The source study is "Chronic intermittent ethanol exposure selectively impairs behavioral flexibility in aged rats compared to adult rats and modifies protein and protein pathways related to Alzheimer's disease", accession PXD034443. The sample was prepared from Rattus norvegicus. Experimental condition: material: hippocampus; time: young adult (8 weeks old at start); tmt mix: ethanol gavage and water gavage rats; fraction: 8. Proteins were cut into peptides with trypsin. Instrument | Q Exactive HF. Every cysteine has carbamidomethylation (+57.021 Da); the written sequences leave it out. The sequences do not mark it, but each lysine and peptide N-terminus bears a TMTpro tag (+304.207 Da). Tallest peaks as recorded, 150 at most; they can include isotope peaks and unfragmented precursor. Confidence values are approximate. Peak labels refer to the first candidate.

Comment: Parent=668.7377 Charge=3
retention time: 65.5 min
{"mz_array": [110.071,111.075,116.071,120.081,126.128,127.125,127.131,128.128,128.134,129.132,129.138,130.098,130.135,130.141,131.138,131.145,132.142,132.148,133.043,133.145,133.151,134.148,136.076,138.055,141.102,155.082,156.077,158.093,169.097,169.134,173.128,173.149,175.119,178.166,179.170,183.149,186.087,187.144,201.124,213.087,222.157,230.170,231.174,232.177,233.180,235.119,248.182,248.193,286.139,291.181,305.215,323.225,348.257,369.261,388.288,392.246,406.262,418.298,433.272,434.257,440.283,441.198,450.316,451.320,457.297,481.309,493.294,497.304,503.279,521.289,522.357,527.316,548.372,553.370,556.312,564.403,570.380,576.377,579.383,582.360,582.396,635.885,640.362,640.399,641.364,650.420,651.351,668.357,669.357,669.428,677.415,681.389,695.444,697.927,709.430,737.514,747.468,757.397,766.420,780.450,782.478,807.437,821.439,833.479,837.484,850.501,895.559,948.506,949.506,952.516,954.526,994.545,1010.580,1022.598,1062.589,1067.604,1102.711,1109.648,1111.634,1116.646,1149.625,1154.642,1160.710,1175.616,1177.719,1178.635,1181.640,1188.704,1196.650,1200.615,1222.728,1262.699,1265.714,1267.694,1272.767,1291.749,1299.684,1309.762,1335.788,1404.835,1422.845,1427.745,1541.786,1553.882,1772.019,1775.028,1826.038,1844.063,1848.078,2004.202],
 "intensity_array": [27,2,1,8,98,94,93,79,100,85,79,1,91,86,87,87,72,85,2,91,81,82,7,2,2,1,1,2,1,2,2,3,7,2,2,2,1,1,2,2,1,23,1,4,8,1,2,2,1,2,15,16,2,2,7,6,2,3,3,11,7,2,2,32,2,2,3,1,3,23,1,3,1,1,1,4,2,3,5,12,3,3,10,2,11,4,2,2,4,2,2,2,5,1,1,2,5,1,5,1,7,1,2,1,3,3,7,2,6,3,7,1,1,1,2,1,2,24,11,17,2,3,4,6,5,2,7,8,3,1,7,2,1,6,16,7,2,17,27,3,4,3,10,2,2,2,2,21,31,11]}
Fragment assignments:
128.134,reporter ion
126.128,reporter ion
127.125,reporter ion
127.131,reporter ion
133.145,reporter ion
130.135,reporter ion
131.145,reporter ion
131.138,reporter ion
130.141,reporter ion
129.132,reporter ion
132.148,reporter ion
134.148,reporter ion
133.151,reporter ion
129.138,reporter ion
128.128,reporter ion
132.142,reporter ion
451.320,y1+
1109.648,b5+
1309.762,b7+
305.215,tag ion
582.360,y2+
2004.202,parent+
1291.749,b7-H2O+
1222.728,b6+
782.478,y4+
895.559,y5+
1267.694,y9+
695.444,y3+
1422.845,b8+
1196.650,y8+
1404.835,b8-H2O+
737.514,b1+
1178.635,y8-H2O+
1553.882,b9+
369.261,b1++
1010.580,y6+
Ranking:
#1 KAGEDLSIMK (prob. 99%)
Mass error: +0.3 ppm
Matched intensity: 75%
Cleavages seen: 8 of 9
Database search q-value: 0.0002
Protein: Zinc finger ZZ-type and EF-hand domain containing 1 (Zzef1, D3ZG78)
Organism: Rattus norvegicus
Measured neutral mass: 2003.191 Da